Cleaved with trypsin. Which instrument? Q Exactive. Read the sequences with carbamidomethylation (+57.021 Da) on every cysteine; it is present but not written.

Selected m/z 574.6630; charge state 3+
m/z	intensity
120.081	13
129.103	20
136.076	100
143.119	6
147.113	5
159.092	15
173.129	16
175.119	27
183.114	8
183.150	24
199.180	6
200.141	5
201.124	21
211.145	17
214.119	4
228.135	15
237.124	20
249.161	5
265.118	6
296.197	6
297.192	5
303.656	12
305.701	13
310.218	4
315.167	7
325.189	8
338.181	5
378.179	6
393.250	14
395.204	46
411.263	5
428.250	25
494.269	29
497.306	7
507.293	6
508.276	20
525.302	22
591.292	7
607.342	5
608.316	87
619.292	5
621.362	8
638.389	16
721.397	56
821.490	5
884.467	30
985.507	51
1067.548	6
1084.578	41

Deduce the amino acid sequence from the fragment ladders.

The neutral mass of the precursor (m/z 574.6630, 3+) is 1720.967 Da.

The y series is read from the C-terminus and starts from water plus a proton (19.018):
y1 175.119: +156.101 = R
y2 338.181: +163.062 = Y
y3 395.204: +57.023 = G
y4 494.269: +99.065 = V
y5 608.316: +114.047 = N
y6 721.397: +113.081 = L/I
y7 884.467: +163.070 = Y
y8 985.507: +101.040 = T
y9 1084.578: +99.071 = V
Last y -> MH+ (whole peptide): 637.40 = a gap, not read here

b ladder from the N-terminus, baseline proton = 1.007:
b2 201.124: +200.117 = a gap, perhaps L/I + S, or T + V
b4 428.250: +227.126 = a gap, perhaps A + R, or L/I + N, or Q + V
b5 525.302: +97.052 = P
b6 638.389: +113.087 = L/I

What the steps support is <gap 200.117><gap 227.126>PLVTYLNVGYR; they leave the rest open. Read L as L or I.

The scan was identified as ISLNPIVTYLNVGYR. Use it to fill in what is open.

Gap 200.117 -> IS (200.116)
Gap 227.126 -> LN (227.127)
Total: 1720.951 Da calculated, 1720.967 Da from the precursor.

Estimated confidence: 90%
Annotation: 175.119 = y1; 338.181 = y2; 395.204 = y3; 494.269 = y4; 608.316 = y5; 721.397 = y6; 884.467 = y7; 985.507 = y8; 1084.578 = y9; 201.124 = b2; 428.250 = b4; 525.302 = b5; 638.389 = b6; 378.179 = y3-NH3; 591.292 = y5-NH3; 1067.548 = y9-NH3; 183.114 = b2-H2O; 296.197 = b3-H2O; 507.293 = b5-H2O; 508.276 = b5-NH3; 621.362 = b6-NH3; 173.129 = a2; 497.306 = a5; 183.150 = internal PI-CO; 200.141 = internal LN-CO; 211.145 = internal PI; 214.119 = internal NV; 228.135 = internal LN; 237.124 = internal TY-CO; 265.118 = internal TY; 315.167 = internal SLN; 325.189 = internal LNP; 411.263 = internal PIVT; 136.076 = immonium Y